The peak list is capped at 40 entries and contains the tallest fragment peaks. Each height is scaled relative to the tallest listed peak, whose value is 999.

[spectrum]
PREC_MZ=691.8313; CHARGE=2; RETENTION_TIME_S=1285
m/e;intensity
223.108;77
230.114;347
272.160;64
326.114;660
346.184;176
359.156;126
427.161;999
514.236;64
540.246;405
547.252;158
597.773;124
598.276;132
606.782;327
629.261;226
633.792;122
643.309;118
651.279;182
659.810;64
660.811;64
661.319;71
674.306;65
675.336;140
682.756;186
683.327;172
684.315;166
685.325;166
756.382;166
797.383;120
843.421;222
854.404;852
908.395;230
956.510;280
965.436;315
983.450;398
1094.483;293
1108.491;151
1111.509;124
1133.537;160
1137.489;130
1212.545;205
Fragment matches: y2 +C(triox)R 326.11 | y3 +T 427.16 | y4 +I 540.25 | y6 +KE 797.38 | y7 +G 854.40 | y8 +E 983.45 | y9 +Q 1111.51 | y10 +T 1212.55 | y10(2+) 606.78 | b3 +VAT 272.16 | b8 843.42 | b9 +I 956.51 | y5-H2O 651.28 | y8-H2O 965.44 | y9-NH3 1094.48 | y9-H2O(2+) 547.25 | y10-H2O(2+) 597.77 | y11-NH3(2+) 633.79 | precursor-NH3(2+) 683.33 | internal TQ 230.11 | internal TQE 359.16 | y10-H2O(2+) iso1 598.28
Top candidate: VATQEGKEITC(triox)R
Reliability: 85%
Modifications: trioxidation on C11 | Calculated mass: 1381.6507 Da | Mass error: -1.9 ppm | Intensity explained: 73% | Bond coverage: 8 of 11 | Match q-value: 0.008 | Protein match: Gamma-glutamylcyclotransferase (GGCT, O75223) | Observed mass: 1381.648 Da

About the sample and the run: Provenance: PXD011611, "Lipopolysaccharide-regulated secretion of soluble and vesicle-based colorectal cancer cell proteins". Sample species: Homo sapiens. Experimental condition: health: colorectal cancer. The protease here was trypsin. Instrument: Q Exactive, HCD.